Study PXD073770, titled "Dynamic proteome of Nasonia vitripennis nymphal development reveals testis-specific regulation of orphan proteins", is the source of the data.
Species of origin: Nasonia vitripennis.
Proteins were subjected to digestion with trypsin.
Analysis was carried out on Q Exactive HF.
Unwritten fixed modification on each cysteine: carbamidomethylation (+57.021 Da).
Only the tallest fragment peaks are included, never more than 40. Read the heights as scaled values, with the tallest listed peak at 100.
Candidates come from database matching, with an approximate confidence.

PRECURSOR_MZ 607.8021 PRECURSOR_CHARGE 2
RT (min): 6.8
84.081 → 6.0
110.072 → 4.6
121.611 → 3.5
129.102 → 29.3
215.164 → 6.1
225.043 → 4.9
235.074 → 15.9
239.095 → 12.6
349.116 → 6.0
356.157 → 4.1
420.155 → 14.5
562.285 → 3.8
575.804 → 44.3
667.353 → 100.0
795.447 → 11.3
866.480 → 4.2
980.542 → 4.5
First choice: M[Oxidation]SNAKPSPNPR [good]
Modifications: oxidation on M1 | Error: +1.9 ppm | Cleavages seen: 4 of 10 | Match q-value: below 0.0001 | Observed mass: 1213.590 Da
Fragment assignments: 84.081: K-NH3 immonium | 235.074: b(2) | 349.116: b(3) | 356.157: b(4)-CH4SO | 420.155: b(4) | 575.804: p-CH4SO 2+ | 667.353: y(6) | 795.447: y(7) | 866.480: y(8) | 980.542: y(9)